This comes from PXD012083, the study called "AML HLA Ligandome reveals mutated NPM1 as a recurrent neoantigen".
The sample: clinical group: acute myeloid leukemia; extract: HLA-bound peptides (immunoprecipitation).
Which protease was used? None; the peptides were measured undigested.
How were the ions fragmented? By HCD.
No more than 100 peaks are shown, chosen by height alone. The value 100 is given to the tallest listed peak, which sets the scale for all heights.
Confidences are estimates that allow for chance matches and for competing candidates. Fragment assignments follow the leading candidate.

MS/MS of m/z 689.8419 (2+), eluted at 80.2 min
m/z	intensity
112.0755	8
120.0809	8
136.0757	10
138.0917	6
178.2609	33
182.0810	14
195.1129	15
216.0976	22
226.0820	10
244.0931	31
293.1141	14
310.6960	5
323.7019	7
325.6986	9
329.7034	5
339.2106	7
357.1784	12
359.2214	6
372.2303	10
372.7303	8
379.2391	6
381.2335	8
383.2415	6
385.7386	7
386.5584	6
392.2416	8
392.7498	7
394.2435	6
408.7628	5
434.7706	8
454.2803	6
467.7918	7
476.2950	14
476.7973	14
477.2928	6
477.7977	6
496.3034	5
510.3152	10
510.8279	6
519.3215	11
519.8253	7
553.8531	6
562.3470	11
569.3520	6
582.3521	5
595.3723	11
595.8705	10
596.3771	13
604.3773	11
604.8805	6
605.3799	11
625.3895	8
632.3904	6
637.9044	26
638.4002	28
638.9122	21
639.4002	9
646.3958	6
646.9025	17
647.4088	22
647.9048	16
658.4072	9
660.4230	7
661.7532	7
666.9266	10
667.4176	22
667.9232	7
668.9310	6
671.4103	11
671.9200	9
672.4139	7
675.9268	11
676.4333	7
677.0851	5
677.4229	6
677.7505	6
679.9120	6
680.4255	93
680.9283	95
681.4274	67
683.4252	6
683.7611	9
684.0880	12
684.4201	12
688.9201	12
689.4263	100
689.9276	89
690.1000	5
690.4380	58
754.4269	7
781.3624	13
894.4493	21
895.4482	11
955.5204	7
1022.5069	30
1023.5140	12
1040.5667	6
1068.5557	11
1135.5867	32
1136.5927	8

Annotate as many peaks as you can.
| m/z | ion |
|---|---|
| 182.0810 | y1 +Y |
| 781.3624 | y5 |
| 894.4493 | y6 +L |
| 1022.5069 | y7 +Q |
| 1135.5867 | y8 +L |
| 244.0931 | b2 +NE |
| 357.1784 | b3 +L |
| 754.4269 | b6 +QLR |
| 1068.5557 | b8 +WQ |
| 293.1141 | y2-18 |
| 226.0820 | b2-18 |
| 216.0976 | a2 |
| 1040.5667 | a8 |
| 136.0757 | immonium Y |
| 895.4482 | y6+i |
| 1023.5140 | y7+i |
| 1136.5927 | y8+i |

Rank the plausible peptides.
NELQLRWQEY
Confidence: confident, 99%

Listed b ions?
b2, b3, b6 and b8.

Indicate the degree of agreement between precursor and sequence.
The calculated m/z is 689.8411, so the error is +1.1 ppm.

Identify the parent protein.
Plectin (PLEC, Q15149), residues 412 to 421.

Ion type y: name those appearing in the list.
y1, y5, y6, y7 and y8.